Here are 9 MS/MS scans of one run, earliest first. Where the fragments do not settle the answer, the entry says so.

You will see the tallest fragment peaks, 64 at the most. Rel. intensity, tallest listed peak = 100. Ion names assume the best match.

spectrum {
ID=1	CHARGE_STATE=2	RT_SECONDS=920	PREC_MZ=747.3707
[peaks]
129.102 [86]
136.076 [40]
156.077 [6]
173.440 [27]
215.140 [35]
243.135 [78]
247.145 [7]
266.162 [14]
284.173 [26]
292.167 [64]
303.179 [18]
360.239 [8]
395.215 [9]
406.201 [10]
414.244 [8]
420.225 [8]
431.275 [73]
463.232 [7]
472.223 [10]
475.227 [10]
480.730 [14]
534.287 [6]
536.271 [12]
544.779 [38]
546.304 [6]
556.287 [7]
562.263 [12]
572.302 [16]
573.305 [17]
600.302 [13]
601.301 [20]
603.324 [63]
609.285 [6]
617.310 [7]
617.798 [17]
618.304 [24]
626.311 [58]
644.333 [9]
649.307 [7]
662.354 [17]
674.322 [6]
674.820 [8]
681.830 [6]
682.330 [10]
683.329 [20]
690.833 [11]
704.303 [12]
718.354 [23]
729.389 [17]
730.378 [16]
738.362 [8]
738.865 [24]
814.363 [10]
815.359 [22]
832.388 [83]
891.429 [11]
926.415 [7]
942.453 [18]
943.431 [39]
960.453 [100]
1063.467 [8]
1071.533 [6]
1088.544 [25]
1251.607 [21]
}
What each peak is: 360.239 y3 +GRK, 431.275 y4 +A, 546.304 y5 +D, 603.324 y6 +G, 718.354 y7 +N(deam), 832.388 y8 +N, 960.453 y9 +Q, 480.730 y9^2, 1088.544 y10 +K, 544.779 y10^2, 1251.607 y11 +Y, 626.311 y11^2, 690.833 y12^2 +E, 243.135 b2 +LE, 406.201 b3 +Y, 534.287 b4 +K, 662.354 b5 +Q, 891.429 b7 +NN(deam), 1063.467 b9 +GD, 674.322 b12^2 +AGR, 129.102 y1-18, 414.244 y4-17, 815.359 y8-17, 942.453 y9-18, 943.431 y9-17, 472.223 y9-17^2, 1071.533 y10-17, 536.271 y10-17^2, 617.310 y11-18^2, 617.798 y11-17^2, 681.830 y12-18^2, 215.140 a2, 738.362 prec-18^2, 738.865 prec-17^2, 292.167 internal-YK, 420.225 internal-YKQ, 136.076 imm Y, 618.304 y11-17^2 iso1, 674.820 b12^2 iso1
Putative peptide: LEYKQNN(deam)GDAGRK
How sure: 0.99
Next best: none
Chemical formula: C62H100N20O23 | Order not fixed by the main ion series: G11-R12

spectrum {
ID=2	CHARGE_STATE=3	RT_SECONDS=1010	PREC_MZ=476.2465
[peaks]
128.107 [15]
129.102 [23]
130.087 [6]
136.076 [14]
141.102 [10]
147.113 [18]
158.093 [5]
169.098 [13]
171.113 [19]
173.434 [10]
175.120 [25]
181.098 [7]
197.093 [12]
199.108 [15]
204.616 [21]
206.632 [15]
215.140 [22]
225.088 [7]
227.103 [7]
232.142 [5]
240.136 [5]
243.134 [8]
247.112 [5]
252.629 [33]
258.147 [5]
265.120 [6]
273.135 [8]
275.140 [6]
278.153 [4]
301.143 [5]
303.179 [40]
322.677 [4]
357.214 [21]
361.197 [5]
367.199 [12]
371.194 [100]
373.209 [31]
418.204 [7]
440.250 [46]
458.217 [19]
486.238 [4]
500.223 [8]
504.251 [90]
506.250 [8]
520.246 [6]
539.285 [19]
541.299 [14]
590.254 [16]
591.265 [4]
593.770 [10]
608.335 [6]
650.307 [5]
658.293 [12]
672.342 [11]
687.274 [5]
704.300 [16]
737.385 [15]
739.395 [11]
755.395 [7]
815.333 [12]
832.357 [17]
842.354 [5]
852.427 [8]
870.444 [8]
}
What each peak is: 147.113 y1 +K, 373.209 y3 +PE, 755.395 y7, 258.147 b2 +KE, 357.214 b3 +V, 504.251 b4 +M(ox), 252.629 b4^2, 672.342 b6 +PA, 870.444 b8 +PT, 129.102 y1-18, 130.087 y1-17, 539.285 y5-18, 737.385 y7-18, 240.136 b2-18, 440.250 b4-64, 486.238 b4-18, 852.427 b8-18, 367.199 internal-PAPT
Putative peptide: KEVM(ox)PAPTP(ox)APEK
How sure: 0.40
Next best: KEVM(ox)PAP(ox)TPAPEK [0.30]

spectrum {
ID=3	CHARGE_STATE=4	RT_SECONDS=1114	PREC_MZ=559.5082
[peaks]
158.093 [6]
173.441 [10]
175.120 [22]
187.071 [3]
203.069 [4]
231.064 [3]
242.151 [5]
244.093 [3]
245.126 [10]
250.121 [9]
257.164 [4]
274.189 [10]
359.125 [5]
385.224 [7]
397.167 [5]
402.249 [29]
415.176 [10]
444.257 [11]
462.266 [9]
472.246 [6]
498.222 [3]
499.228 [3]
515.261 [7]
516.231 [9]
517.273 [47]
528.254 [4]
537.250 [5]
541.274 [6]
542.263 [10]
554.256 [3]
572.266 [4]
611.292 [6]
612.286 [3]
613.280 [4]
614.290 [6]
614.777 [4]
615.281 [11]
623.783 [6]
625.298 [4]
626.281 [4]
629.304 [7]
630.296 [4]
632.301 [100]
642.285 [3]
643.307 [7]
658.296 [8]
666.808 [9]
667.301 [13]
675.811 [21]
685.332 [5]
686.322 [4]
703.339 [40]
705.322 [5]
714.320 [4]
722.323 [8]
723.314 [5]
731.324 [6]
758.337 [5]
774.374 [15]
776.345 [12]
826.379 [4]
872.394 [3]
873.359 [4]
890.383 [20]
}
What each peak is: 175.120 y1 +R, 274.189 y2 +V, 402.249 y3 +Q, 517.273 y4 +D, 632.301 y5 +D, 703.339 y6 +A, 774.374 y7 +A, 415.176 b3 +NYH, 629.304 b5 +TL, 776.345 b6 +M(ox), 890.383 b7 +N, 623.783 b10^2 +P(ox)KD, 667.301 b11^2 +S, 731.324 b12^2 +Q, 158.093 y1-17, 257.164 y2-17, 385.224 y3-17, 614.290 y5-18, 615.281 y5-17, 685.332 y6-18, 686.322 y6-17, 397.167 b3-18, 611.292 b5-18, 612.286 b5-17, 758.337 b6-18, 873.359 b7-17, 614.777 b10-18^2, 658.296 b11-18^2, 722.323 b12-18^2, 250.121 a2, 187.071 internal-AD, 203.069 internal-DS, 231.064 internal-DD, 242.151 internal-P(ox)K, 244.093 internal-DQ, 515.261 internal-YHTL, 572.266 internal-P(ox)KDSQ, 643.307 internal-P(ox)KDSQA
Putative peptide: NYHTLM(ox)NP(ox)KDSQAADDQVR
How sure: 0.70
Next best: none

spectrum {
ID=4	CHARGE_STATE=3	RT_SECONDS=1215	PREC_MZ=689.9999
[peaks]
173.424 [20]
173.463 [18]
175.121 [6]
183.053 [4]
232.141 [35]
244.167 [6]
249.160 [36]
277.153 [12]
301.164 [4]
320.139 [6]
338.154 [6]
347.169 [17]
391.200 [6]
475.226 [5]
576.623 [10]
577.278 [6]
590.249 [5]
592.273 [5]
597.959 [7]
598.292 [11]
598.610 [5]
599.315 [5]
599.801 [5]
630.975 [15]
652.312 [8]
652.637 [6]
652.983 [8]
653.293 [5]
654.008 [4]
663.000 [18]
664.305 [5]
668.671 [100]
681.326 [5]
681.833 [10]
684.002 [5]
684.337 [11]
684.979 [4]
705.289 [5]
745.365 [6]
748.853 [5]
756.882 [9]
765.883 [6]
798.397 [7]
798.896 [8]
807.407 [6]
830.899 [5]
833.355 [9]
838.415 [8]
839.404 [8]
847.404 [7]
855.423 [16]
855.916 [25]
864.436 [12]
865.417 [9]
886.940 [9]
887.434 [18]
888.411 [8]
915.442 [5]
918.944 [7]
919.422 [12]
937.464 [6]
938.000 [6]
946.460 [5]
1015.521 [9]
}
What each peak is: 175.121 y1 +R, 232.141 y2 +G, 347.169 y3 +N(deam), 765.883 y13^2, 839.404 y14^2 +M(ox), 652.312 y16^3 +YN, 277.153 b2 +LY, 391.200 b3 +N, 918.944 b15^2, 599.315 y10-18^2, 599.801 y10-17^2, 756.882 y13-18^2, 807.407 y14-64^2, 830.899 y14-17^2, 887.434 y15-18^2, 249.160 a2, 668.671 prec-64^3, 684.002 prec-18^3, 684.337 prec-17^3
Putative peptide: LYNM(ox)SVEEREQLGRN(deam)GR
How sure: 0.55
Next best: none

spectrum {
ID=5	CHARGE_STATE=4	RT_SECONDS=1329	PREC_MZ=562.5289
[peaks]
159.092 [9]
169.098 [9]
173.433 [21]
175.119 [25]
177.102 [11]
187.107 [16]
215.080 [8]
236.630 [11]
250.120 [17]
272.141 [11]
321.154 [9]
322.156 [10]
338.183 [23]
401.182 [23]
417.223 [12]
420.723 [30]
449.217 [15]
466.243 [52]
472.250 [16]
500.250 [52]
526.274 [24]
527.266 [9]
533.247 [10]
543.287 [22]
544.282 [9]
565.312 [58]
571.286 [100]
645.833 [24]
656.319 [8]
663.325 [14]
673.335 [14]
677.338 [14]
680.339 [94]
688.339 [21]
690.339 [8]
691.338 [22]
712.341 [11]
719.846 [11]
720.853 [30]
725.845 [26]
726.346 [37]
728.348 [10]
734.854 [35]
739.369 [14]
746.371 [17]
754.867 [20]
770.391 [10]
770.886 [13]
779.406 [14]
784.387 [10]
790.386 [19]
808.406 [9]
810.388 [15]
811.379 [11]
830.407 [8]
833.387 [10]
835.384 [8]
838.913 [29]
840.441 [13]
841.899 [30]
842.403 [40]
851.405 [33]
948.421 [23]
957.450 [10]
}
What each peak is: 175.119 y1 +R, 338.183 y2 +Y, 466.243 y3 +Q, 565.312 y4 +V, 680.339 y5 +D, 779.406 y6 +V, 645.833 y11^2, 754.867 y12^2 +W(diox), 790.386 y13^2 +A, 527.266 y13^3, 838.913 y14^2 +P, 401.182 b3 +DRE, 500.250 b4 +V, 571.286 b5 +A, 739.369 b7 +PA, 957.450 b8 +W(diox), 691.338 b12^2, 734.854 b13^2 +S, 784.387 b14^2 +V, 841.899 b15^2 +D, 321.154 y2-17, 449.217 y3-17, 830.407 y14-17^2, 725.845 b13-18^2, 726.346 b13-17^2, 833.387 b15-17^2, 472.250 a4, 543.287 a5, 169.098 internal-AP, 187.107 internal-SV, 159.092 imm W, 842.403 b15^2 iso1
Putative peptide: DREVAPAW(diox)RPNGSVDVQYR
How sure: 0.90
Next best: none
Chemical formula: C96H147N31O32 | Order not fixed by the main ion series: D1-E3, R9-G12

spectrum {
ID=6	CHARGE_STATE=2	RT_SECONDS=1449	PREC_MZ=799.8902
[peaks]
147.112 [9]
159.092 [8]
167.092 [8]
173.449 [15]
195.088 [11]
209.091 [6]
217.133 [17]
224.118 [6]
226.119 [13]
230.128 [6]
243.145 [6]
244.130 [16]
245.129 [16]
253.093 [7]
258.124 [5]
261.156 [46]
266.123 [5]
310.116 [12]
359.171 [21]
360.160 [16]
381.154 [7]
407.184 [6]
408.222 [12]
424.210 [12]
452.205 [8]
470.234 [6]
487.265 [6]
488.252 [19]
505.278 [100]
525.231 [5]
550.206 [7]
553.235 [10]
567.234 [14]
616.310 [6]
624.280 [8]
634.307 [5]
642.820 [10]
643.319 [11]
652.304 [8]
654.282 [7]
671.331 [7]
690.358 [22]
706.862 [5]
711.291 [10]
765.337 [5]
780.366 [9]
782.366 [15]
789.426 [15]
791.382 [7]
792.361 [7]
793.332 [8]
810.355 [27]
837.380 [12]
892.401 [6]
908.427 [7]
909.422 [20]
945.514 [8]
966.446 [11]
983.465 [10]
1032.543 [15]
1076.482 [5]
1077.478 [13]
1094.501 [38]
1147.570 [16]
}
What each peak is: 147.112 y1 +K, 261.156 y2 +N, 408.222 y3 +F, 505.278 y4 +P, 690.358 y6 +GQ, 789.426 y7 +V, 945.514 y9 +GV, 1032.543 y10 +S, 1147.570 y11 +N(deam), 642.820 y12^2 +H, 671.331 y13^2 +G, 258.124 b2 +WA, 452.205 b4 +GH, 567.234 b5 +N(deam), 711.291 b7 +SG, 810.355 b8 +V, 909.422 b9 +V, 966.446 b10 +G, 1094.501 b11 +Q, 243.145 y2-18, 244.130 y2-17, 487.265 y4-18, 488.252 y4-17, 616.310 y5-17, 634.307 y12-17^2, 550.206 b5-17, 793.332 b8-17, 892.401 b9-17, 1076.482 b11-18, 1077.478 b11-17, 230.128 a2, 424.210 a4, 791.382 prec-17^2, 167.092 internal-GH-28, 195.088 internal-GH, 217.133 internal-PF-28, 226.119 internal-QP, 245.129 internal-PF, 253.093 internal-HN(deam), 266.123 internal-AGH, 310.116 internal-GHN(deam), 359.171 internal-PFN, 381.154 internal-AGHN(deam), 159.092 imm W, 643.319 y12^2 iso1
Putative peptide: WAGHN(deam)SGVVGQPFNK
How sure: 0.99
Next best: none
Chemical formula: C72H103N21O21 | Order not fixed by the main ion series: W1-A2

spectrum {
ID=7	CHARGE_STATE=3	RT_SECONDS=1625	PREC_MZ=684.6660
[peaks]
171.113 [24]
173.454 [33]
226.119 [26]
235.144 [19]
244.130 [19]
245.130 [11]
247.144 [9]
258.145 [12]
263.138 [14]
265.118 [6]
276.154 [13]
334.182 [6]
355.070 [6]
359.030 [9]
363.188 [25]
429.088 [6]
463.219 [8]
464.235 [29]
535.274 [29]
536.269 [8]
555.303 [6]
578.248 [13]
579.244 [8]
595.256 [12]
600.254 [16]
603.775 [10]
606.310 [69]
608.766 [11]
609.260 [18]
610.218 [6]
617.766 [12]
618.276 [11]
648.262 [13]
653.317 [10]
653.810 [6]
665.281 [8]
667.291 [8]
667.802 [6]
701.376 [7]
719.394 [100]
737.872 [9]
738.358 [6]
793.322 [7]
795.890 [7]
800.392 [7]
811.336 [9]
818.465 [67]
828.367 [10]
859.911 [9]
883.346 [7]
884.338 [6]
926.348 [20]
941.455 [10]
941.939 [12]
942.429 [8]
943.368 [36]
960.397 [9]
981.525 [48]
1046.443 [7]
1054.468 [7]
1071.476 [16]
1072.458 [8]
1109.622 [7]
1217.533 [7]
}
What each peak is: 276.154 y2 +EK, 363.188 y3 +S, 464.235 y4 +T, 535.274 y5 +A, 606.310 y6 +A, 719.394 y7 +L, 818.465 y8 +V, 981.525 y9 +Y, 1109.622 y10 +K, 737.872 y13^2 +SYD, 859.911 y15^2 +ED, 941.455 y16^2 +Y, 171.113 b1 +(ac)-K, 334.182 b2 +Y, 463.219 b3 +E, 578.248 b4 +D, 665.281 b5 +S, 943.368 b7 +YD, 1071.476 b8 +K, 617.766 b9^2 +Y, 667.291 b10^2 +V, 258.145 y2-18, 701.376 y7-18, 648.262 b5-17, 926.348 b7-17, 608.766 b9-18^2, 609.260 b9-17^2, 235.144 internal-YV-28, 244.130 internal-DK, 263.138 internal-YV
Putative peptide: (ac)-KYEDSYDKYVLAATSEK
How sure: 0.90
Next best: none
Chemical formula: C92H138N20O33 | Order not fixed by the main ion series: Y6-D7, E16-K17

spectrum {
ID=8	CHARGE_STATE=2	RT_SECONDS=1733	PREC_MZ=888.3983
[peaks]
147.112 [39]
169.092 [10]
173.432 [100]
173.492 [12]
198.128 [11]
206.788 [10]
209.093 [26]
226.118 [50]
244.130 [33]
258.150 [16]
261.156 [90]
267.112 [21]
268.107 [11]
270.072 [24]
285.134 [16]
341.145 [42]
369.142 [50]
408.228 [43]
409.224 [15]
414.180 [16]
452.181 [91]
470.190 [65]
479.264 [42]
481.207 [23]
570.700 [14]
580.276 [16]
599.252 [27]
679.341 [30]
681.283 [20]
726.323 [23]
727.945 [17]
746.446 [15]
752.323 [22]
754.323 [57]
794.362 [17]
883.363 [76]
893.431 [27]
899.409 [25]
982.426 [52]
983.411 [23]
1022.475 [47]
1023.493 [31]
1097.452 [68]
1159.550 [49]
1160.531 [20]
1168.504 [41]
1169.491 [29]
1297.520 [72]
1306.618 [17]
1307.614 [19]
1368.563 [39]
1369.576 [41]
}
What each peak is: 147.112 y1 +K, 261.156 y2 +N, 408.228 y3 +F, 479.264 y4 +A, 679.341 y6 +AE, 794.362 y7 +D, 893.431 y8 +V, 1022.475 y9 +E, 1159.550 y10 +H, 580.276 y10^2, 1306.618 y11 +F, 270.072 b3 +DN(-nh3)G, 369.142 b4 +V, 470.190 b5 +T, 754.323 b7 +FH, 883.363 b8 +E, 982.426 b9 +V, 1097.452 b10 +D, 1168.504 b11 +A, 1297.520 b12 +E, 1368.563 b13 +A, 244.130 y2-17, 452.181 b5-18, 599.252 b6-18, 341.145 a4, 726.323 a7, 267.112 internal-HE, 285.134 internal-FH, 414.180 internal-FHE, 481.207 internal-HEVD, 1307.614 y11 iso1, 1369.576 b13 iso1
Putative peptide: DN(-nh3)GVTFHEVDAEAFNK
How sure: 0.70
Next best: none

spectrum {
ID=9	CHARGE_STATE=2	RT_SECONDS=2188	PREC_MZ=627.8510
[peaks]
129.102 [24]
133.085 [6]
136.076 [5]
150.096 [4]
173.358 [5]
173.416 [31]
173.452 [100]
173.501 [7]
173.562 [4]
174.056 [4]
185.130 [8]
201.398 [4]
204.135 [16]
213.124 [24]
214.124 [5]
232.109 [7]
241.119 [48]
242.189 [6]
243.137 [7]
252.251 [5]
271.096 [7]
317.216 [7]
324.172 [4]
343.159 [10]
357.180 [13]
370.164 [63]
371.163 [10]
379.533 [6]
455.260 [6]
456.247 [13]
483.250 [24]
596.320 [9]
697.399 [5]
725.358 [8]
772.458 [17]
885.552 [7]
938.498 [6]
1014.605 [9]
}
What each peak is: 204.135 y2 +KG, 317.216 y3 +L, 772.458 y7, 885.552 y8 +I, 241.119 b2 +(+26)-VD, 370.164 b3 +E, 483.250 b4 +I, 596.320 b5 +I, 725.358 b6 +E, 938.498 b8 +NV, 213.124 a2, 242.189 internal-LK, 357.180 internal-IEN, 456.247 internal-IENV
Putative peptide: (+26)-VDEIIENVLKG
How sure: 0.90
Next best: none
Order not fixed by the main ion series: V1-D2, N7-V8, K10-G11

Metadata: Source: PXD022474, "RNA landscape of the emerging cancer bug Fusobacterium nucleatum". Organism(s): Fusobacterium nucleatum subsp. nucleatum ATCC 23726. Conditions of this sample: strain: ATCC 23726. Proteins were proteolysed with trypsin. Fragmentation was carried out by HCD, with Orbitrap Fusion as the instrument.